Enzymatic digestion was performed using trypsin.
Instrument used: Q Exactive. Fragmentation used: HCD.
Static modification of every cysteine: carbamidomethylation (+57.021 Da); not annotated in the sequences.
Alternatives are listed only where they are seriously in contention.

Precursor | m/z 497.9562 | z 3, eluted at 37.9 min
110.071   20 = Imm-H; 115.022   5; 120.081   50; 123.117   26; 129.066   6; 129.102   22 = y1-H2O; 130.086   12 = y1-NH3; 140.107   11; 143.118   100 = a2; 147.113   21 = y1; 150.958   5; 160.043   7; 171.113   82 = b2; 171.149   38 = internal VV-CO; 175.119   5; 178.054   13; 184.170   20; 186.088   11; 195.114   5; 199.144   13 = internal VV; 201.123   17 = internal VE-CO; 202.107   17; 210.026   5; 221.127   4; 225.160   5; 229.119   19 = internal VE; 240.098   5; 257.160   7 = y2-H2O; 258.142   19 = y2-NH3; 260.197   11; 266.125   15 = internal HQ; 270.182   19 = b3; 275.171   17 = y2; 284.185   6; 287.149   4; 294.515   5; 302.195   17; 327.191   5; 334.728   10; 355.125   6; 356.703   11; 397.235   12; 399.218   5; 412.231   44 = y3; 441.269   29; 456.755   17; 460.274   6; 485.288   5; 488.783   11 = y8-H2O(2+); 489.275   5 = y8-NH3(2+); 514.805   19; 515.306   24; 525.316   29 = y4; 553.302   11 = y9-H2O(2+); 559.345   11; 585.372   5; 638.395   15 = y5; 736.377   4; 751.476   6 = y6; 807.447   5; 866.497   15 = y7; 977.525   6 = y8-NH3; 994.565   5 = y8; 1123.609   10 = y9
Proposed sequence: VAVVEQDLIIHQK
Probability: 0.99
Mods: none | Chemical formula: C67H114N18O20 | Theoretical neutral mass: 1490.8457 Da | Mass error: +0.7 ppm | Cleavages seen: 11 of 12 | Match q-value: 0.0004 | Stretches of unproven order: V1-A2